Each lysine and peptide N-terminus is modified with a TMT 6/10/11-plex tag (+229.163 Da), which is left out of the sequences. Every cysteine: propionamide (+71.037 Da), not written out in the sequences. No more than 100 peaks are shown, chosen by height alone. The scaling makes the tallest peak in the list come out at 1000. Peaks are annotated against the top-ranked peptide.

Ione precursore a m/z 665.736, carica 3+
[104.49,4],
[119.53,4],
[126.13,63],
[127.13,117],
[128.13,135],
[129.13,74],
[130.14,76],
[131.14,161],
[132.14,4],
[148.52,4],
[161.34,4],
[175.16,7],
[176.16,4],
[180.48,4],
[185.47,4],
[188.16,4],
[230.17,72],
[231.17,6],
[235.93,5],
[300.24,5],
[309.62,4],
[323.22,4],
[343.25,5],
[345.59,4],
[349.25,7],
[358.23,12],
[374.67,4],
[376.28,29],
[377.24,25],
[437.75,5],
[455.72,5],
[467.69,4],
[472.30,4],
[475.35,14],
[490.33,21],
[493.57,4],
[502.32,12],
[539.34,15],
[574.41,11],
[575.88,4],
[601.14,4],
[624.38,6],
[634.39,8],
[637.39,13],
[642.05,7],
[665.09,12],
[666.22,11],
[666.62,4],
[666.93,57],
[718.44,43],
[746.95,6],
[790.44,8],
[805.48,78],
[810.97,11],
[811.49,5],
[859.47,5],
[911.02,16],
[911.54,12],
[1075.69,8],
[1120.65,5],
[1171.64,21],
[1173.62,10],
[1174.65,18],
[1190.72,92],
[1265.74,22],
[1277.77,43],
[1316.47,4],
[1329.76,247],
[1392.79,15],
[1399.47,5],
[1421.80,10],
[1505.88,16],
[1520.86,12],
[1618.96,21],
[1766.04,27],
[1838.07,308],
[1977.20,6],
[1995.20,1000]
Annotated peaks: 126.13: tag reporter, 127.13: tag reporter, 128.13: tag reporter, 129.13: tag reporter, 130.14: tag reporter, 131.14: tag reporter, 132.14: tag reporter isotope, 230.17: cleaved tag, 231.17: cleaved tag isotope, 349.25: a1+, 376.28: y1+, 377.24: b1+, 475.35: y2+, 490.33: b2+, 574.41: y3+, 624.38: b7++, 718.44: b4+, 805.48: y5+, 1075.69: b5+, 1190.72: b6+, 1277.77: y7+, 1392.79: y8+, 1421.80: b8+, 1505.88: y9+, 1520.86: b9+, 1618.96: y10+, 1995.20: prec+
Top candidate: FLIDKN[+0.9840]GCVVK
Est. probability: 99%
Bond coverage: 10 of 10 | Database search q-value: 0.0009 | From protein: Phospholipid hydroperoxide glutathione peroxidase GPX4 (Gpx4, O70325) | Protein's organism: Mus musculus | Order not fixed by the main ion series: none

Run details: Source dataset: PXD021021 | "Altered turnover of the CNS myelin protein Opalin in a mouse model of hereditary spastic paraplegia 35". The analysed material came from Mus musculus. Sample details: material: brain myelin; mixed conditions: wild type and FA2H knockout at 6, 13 and 17 months. Protein cleavage by trypsin. Instrument of acquisition: LTQ Orbitrap Velos. Note that fragments of known charge are reported as if singly charged.